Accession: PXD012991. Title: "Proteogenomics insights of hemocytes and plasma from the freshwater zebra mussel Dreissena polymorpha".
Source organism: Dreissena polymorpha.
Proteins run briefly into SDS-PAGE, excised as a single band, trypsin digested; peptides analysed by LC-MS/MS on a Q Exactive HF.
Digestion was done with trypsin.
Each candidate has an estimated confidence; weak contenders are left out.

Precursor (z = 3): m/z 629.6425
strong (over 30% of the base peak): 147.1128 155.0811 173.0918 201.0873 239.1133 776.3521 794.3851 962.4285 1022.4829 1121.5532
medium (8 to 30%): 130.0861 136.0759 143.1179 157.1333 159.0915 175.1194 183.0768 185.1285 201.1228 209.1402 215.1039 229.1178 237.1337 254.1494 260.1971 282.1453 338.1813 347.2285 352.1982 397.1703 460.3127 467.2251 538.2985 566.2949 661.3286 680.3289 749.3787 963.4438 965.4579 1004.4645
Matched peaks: y9 1022.4829; y10 1121.5532; a2 173.0918; TH internal 239.1133; y14++ 794.3851; y1 147.1128; b2 201.0873; b2-H2O 183.0768; LS internal 201.1228; y3 347.2285; DITH internal 467.2251; b4-H2O 397.1703; VD internal 215.1039; y2 260.1971; y4 460.3127; y1-NH3 130.0861; y6 749.3787; b3-H2O 282.1453; THV internal 338.1813; y8 965.4579; DI internal 229.1178; y12++ 680.3289; HV-CO internal 209.1402; ITH internal 352.1982; y9-H2O 1004.4645; HV internal 237.1337
Top hit: EAVDITHVGSEC(+57.02)ELSLK
Certainty: near certain
Mods: carbamidomethylation on C12
Chemical formula: C79H131N21O30S
Share of listed intensity explained: 71%
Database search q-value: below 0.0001
From protein: Uncharacterized protein (DPMN_118122, A0A9D4JN80)
Location: 3344-3360
Taxon: Dreissena polymorpha
Order not fixed by the main ion series: E1-A2, D4-I5, T6-H7, S10-E11, C12-E13